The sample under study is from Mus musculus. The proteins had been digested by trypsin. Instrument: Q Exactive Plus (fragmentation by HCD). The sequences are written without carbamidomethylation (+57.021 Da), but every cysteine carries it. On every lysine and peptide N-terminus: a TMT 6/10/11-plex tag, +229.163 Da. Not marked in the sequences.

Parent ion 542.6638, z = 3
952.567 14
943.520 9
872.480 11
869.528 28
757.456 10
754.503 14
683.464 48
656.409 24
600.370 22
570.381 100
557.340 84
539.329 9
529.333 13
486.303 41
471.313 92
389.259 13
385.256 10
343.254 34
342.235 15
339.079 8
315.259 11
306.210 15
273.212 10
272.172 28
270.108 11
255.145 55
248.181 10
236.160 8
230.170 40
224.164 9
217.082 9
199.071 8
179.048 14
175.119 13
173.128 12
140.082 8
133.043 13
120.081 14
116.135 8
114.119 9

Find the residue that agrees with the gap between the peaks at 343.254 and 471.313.
That is a gap of 128.059, so it matches glutamine (Q) (residue mass 128.059).

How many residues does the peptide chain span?
Peptide length = 13 residues.

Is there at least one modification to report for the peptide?
Negative.

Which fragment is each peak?
ion	m/z
y(1)	175.119
y(2)	272.172
y(3)	385.256
y(4)	486.303
y(5)	557.340
y(6)	656.409
y(7)	757.456
y(8)	872.480
y(9)	943.520
b(1)	343.254
b(2)	471.313
b(3)	570.381
b(4)	683.464
b(5)	754.503
b(6)	869.528
y(2)-NH3	255.145
y(5)-H2O	539.329
b(7)-H2O	952.567
a(1)	315.259
internal DT-H2O	199.071
internal DT	217.082
cleaved tag	230.170

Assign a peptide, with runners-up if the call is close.
IQVLADTVATLPR
Certainty: near certain
Alternative assignments: n/a

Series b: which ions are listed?
b1, b2, b3, b4, b5 and b6.

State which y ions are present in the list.
y1, y2, y3, y4, y5, y6, y7, y8 and y9.

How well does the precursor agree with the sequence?
The computed m/z is 542.6644; the error is therefore -1.2 ppm.